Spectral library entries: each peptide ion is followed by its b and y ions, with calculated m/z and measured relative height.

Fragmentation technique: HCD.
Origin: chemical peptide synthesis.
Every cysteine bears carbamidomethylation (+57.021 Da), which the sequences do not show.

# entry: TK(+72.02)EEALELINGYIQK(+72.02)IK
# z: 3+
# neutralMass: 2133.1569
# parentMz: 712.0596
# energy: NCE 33
147.113[209] = y1+
260.197[115] = y2+
302.171[291] = b2+
316.150[10] = b5++
351.231[17] = y5++
372.692[44] = b6++
431.214[189] = b3+
437.214[75] = b7++
460.313[416] = y3+
493.756[32] = b8++
518.295[9] = y8++
550.298[17] = b9++
560.256[194] = b4+
588.372[458] = y4+
631.293[379] = b5+
635.830[47] = b11++
701.456[570] = y5+
744.377[385] = b6+
864.519[200] = y6+
873.420[734] = b7+
921.540[554] = y7+
986.504[248] = b8+
1035.583[1000] = y8+
1099.588[18] = b9+
1148.667[149] = y9+
1261.751[17] = y10+
1270.652[43] = b11+
END

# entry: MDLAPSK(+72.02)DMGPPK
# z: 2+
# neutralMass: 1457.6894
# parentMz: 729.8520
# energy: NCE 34
147.113[1000] = y1+
244.166[393] = y2+
247.075[834] = b2+
341.218[452] = y3+
360.159[734] = b3+
398.240[269] = y4+
529.280[128] = y5+
1028.508[244] = y9+
END

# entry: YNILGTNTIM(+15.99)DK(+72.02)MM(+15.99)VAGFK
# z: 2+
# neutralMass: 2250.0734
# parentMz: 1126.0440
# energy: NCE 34
147.113[128] = y1+
278.114[1000] = b2+
294.181[49] = y2+
351.203[109] = y3+
391.198[328] = b3+
422.240[153] = y4+
504.282[27] = b4+
521.308[89] = y5+
668.344[72] = y6+
799.384[34] = y7+
990.525[62] = b9+
999.500[51] = y8+
1114.527[63] = y9+
1261.562[73] = y10+
1374.647[27] = y11+
1747.806[35] = y15+
END

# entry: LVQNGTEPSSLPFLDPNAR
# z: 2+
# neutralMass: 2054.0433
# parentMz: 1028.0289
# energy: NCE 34
175.119[191] = y1+
213.160[89] = b2+
341.218[82] = b3+
457.252[1000] = y4+
572.279[32] = y5+
929.484[323] = y8+
1042.568[49] = y9+
1129.600[57] = y10+
1313.685[548] = y12+
1442.727[52] = y13+
1600.797[45] = y15+
END